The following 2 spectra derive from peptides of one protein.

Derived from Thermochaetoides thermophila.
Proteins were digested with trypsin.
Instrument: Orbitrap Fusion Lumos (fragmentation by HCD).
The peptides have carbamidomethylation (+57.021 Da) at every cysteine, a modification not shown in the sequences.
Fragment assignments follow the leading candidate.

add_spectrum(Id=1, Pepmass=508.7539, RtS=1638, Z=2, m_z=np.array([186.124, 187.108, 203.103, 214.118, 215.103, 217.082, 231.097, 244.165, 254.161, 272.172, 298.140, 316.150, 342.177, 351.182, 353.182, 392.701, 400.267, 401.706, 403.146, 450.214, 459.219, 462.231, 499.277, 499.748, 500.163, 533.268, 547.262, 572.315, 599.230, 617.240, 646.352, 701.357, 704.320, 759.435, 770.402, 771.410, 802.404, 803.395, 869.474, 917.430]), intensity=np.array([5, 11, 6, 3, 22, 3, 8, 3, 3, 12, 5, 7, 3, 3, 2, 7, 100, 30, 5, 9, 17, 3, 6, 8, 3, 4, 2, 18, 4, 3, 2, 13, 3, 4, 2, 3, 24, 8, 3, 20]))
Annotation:
400.267: y3 +PRK
572.315: y5 +GD
701.357: y6 +E
351.182: y6 2+
802.404: y7 +T
401.706: y7 2+
917.430: y8 +D
459.219: y8 2+
215.103: b2 +VD
316.150: b3 +T
617.240: b6 +EGD
342.177: y6-H2O 2+
392.701: y7-H2O 2+
450.214: y8-H2O 2+
298.140: b3-H2O
599.230: b6-H2O
187.108: a2
499.748: prec-H2O 2+
203.103: int TE-CO
217.082: int DT
231.097: int TE
254.161: int PR
403.146: int DTEG
Match: VDTEGDPRK (prob. 99%)

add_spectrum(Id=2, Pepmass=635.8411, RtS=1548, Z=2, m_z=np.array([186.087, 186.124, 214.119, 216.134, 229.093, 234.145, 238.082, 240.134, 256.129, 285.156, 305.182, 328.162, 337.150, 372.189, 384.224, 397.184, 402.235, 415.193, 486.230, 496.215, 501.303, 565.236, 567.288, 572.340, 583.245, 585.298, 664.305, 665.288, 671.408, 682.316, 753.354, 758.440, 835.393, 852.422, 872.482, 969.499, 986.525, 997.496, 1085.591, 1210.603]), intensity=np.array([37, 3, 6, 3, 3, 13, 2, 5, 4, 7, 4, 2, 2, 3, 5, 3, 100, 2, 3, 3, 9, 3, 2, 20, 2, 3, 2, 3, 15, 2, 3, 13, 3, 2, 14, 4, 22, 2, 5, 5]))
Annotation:
234.145: y2 +SK
305.182: y3 +A
402.235: y4 +P
501.303: y5 +V
572.340: y6 +A
671.408: y7 +V
758.440: y8 +S
872.482: y9 +N
986.525: y10 +N
1085.591: y11 +V
186.087: b2 +AN
285.156: b3 +V
216.134: y2-H2O
384.224: y4-H2O
969.499: y10-NH3
496.215: b5-NH3
583.245: b6-NH3
682.316: b7-NH3
753.354: b8-NH3
852.422: b9-NH3
186.124: int NV-CO
214.119: int NV
229.093: int NN
256.129: int PAS
328.162: int NVN
372.189: int NSVA
415.193: int VNNS
Match: ANVNNSVAVPASK (prob. 99%)

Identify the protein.
Uncharacterized protein (CTHT_0007790, G0RYT1, Chaetomium thermophilum).

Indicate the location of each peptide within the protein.
ANVNNSVAVPASK (15-27), VDTEGDPRK (83-91).

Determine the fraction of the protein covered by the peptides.
22 of 100 amino acid residues (22%).